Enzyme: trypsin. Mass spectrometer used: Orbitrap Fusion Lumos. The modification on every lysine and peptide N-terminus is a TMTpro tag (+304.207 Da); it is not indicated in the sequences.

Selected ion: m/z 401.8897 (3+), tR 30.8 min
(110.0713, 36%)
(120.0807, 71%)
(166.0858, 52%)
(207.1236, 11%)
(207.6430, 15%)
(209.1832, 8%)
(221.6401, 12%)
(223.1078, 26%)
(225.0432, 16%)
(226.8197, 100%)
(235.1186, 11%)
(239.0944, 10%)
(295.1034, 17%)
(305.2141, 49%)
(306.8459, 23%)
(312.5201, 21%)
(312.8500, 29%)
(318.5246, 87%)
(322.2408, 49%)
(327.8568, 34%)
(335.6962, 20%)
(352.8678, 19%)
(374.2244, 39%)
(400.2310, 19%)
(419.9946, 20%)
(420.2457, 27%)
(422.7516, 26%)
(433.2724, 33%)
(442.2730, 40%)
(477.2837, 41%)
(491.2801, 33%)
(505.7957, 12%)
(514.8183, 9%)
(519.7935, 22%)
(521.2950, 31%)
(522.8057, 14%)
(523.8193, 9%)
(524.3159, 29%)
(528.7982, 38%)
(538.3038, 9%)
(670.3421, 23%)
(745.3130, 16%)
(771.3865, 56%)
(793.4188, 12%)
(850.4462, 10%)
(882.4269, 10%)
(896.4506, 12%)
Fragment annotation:
y1: 166.0858
y2: 223.1078
y6: 670.3421
y7: 771.3865
b1: 433.2724
b4^2+: 374.2244
b5^2+: 422.7516
b6^2+: 491.2801
b7^2+: 519.7935
imm. H: 110.0713
imm. F: 120.0807
cleaved tag: 305.2141
Proposed peptide: QTGRPHGF
Confidence: 0.99
Molecular formula: C47[13C]7H83N15[15N]2O14
Calculated monoisotopic mass: 1202.6481 Da
Cleavages seen: 6 of 7
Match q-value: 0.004
Measured neutral mass: 1202.647 Da
Termini: one end was not made by the enzyme
Residues the ladder does not order: G3-R4